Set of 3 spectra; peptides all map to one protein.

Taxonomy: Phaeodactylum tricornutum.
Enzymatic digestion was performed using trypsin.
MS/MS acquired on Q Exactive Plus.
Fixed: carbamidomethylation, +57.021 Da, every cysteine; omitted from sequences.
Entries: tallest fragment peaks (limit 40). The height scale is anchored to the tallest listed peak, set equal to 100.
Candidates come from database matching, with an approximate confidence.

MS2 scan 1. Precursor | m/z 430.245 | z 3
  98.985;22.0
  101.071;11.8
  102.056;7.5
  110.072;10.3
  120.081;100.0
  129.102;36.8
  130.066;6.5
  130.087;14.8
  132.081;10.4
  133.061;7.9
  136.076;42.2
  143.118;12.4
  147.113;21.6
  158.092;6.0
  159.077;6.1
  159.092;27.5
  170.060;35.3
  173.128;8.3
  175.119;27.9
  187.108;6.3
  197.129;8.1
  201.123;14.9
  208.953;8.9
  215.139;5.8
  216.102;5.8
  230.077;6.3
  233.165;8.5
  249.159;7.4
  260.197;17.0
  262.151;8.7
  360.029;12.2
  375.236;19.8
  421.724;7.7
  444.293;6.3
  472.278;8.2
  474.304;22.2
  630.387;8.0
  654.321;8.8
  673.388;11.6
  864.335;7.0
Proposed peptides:
- TGQLATSGVVLSR	99%
Assignments:
101.071: immonium Q
158.092: y1-NH3
159.077: b2
175.119: y1
262.151: y2
375.236: y3
474.304: y4
630.387: y6

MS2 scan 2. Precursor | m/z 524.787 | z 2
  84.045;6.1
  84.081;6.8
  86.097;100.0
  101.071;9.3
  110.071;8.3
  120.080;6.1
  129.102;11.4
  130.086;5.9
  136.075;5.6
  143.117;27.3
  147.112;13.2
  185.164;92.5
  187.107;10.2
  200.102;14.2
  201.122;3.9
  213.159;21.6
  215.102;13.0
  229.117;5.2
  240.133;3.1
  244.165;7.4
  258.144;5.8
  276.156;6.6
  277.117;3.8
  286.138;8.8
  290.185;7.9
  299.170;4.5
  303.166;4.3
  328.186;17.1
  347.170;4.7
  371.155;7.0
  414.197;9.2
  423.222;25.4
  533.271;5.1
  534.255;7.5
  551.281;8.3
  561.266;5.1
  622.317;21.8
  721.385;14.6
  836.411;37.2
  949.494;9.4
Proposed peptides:
- VLDVAQFEK	99%
Assignments:
84.045: immonium E-H2O
84.081: immonium K-NH3
86.097: immonium L/I
101.071: immonium Q
120.080: immonium F
129.102: y1-H2O
130.086: y1-NH3
147.112: y1
185.164: a2
187.107: internal DV-CO
200.102: internal AQ
201.122: internal LD-CO
213.159: b2
215.102: internal DV
229.117: internal LD
258.144: y2-H2O
276.156: y2
277.117: internal FE
286.138: internal DVA
299.170: internal VAQ
328.186: b3
347.170: internal AQF
414.197: internal DVAQ
423.222: y3
533.271: y4-H2O
534.255: y4-NH3
551.281: y4
622.317: y5
721.385: y6
836.411: y7
949.494: y8

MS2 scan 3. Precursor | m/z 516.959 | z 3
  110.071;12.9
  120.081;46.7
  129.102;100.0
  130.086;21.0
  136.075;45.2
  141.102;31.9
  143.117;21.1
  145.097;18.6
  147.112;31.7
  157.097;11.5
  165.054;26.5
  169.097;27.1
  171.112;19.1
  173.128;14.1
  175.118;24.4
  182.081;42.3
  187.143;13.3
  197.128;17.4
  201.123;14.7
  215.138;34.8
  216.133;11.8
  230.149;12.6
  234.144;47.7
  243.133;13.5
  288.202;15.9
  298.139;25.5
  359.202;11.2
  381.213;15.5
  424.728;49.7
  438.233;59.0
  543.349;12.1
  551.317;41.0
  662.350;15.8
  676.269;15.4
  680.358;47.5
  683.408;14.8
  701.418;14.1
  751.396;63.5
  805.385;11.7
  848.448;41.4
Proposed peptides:
- TKLTVASPAELGFSK	99%
Assignments:
120.081: immonium F
129.102: y1-H2O
130.086: y1-NH3
141.102: internal PA-CO
143.117: internal VA-CO
147.112: y1
169.097: internal PA
171.112: internal VA
173.128: internal TV-CO
187.143: internal LT-CO
197.128: internal LT-H2O
201.123: internal TV
215.138: internal LT
216.133: y2-H2O
230.149: b2
234.144: y2
243.133: internal EL
298.139: internal PAE
381.213: y3
424.728: y8²⁺
438.233: y4
543.349: b5
551.317: y5
662.350: y6-H2O
680.358: y6
683.408: b7-H2O
701.418: b7
751.396: y7
848.448: y8

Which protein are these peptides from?
Large ribosomal subunit protein eL22 (PTTT1_LOCUS20354, A0A8J9S5Z7).

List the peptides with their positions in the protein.
VLDVAQFEK (22-30), TGQLATSGVVLSR (42-54), TKLTVASPAELGFSK (57-71).

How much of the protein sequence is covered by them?
37 of 117 residues covered (32%).